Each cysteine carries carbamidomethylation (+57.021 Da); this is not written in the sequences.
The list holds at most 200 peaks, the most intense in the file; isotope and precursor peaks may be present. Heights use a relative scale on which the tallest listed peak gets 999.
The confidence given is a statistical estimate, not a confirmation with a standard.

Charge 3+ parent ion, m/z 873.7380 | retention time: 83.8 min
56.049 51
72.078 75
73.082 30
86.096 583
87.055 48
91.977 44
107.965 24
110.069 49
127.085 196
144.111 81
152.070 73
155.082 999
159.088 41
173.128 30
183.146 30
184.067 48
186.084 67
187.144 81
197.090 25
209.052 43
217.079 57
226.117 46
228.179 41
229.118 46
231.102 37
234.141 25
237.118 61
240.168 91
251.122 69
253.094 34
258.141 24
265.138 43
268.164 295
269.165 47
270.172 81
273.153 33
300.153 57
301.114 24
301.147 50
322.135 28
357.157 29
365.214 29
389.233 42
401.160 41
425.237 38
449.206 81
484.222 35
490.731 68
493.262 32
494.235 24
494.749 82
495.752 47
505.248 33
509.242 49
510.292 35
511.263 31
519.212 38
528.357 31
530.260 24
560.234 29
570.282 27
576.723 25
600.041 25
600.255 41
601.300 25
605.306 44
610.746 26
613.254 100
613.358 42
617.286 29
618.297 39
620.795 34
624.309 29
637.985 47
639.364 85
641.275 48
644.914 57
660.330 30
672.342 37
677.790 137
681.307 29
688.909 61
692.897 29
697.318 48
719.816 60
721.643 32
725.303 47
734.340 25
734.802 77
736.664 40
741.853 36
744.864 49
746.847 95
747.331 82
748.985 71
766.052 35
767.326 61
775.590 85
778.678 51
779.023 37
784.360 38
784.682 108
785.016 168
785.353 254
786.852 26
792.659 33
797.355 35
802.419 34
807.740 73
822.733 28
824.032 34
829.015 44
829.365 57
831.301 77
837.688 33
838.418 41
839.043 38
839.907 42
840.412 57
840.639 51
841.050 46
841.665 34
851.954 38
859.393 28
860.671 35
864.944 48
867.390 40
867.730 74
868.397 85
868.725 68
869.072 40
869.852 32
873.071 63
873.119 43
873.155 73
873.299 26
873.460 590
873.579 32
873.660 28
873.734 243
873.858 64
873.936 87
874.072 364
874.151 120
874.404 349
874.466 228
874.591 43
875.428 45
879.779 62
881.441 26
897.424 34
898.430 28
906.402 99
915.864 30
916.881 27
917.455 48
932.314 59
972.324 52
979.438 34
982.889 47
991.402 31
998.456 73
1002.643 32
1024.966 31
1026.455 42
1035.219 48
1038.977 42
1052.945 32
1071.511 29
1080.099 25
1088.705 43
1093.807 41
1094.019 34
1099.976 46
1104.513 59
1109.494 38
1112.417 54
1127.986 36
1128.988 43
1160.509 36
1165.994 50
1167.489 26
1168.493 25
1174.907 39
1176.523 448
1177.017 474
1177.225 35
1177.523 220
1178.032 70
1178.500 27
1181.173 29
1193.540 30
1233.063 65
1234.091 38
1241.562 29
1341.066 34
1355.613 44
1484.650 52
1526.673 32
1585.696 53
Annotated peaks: y(3) +LEK 389.233; y(5) +TD 605.306; y(6) +E 734.340; y(7)++ +Y 449.206; y(8) +T 998.456; y(10)++ +LE 620.795; y(11) +D 1355.613; y(12) +E 1484.650; y(13) +T 1585.696; y(19)++ 1127.986; y(20)++ +P 1176.523; y(20)+++ 784.682; y(21)++ +L 1233.063; b(2) +GP 155.082; b(3) +L 268.164; b(4) +P 365.214; b(7) +GAM 624.309; b(9) +WS 897.424; b(14)++ 746.847; y(2)-H2O 258.141; y(8)-H2O++ 490.731; y(9)-H2O 1109.494; y(13)-H2O++ 784.360; y(20)-H2O++ 1167.489; b(13)-H2O++ 681.307; a(2) 127.085; a(3) 240.168; parent-H2O+++ 867.730; parent+++ 873.734; internal TD 217.079; internal PGA 226.117; internal DL 229.118; internal PGAM 357.157; imm. L/I 86.096; imm. H 110.069; imm. W 159.088; b(3) M+1 269.165; y(20)+++ M+1 785.016; y(20)+++ M+2 785.353; parent+++ M+1 874.072; parent+++ M+2 874.404; b(9) M+1 898.430; y(20)++ M+1 1177.017; y(20)++ M+2 1177.523; y(20)++ M+3 1178.032
Rank 1: GPLPGAMWSHTEDLETYETDLEK (strong)
Modifications: none; Mass error: +2.9 ppm; Share of listed intensity explained: 44%; Bond coverage: 15 of 22; Residues whose order the peaks leave open: G1-P2, G5-M7, W8-S9, T19-D20, L21-K23

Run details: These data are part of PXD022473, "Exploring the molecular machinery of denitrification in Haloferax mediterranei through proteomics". Species of origin: Haloferax mediterranei ATCC 33500. Experimental condition: strain: R-4 (ATCC 33500); material: membrane fraction (detergent micelles); genotype: wild type; treatment: anaerobic with 50 mM nitrate (denitrifying); time: 6 days anaerobic incubation; medium: 20% salt water with 0.5% yeast extract; extract: Triton X-100 solubilised membrane proteins; method: reversed-phase peptide LC, positive ESI QTOF, Auto MS/MS. The proteins were cleaved with trypsin. Peptide fragmentation: CID.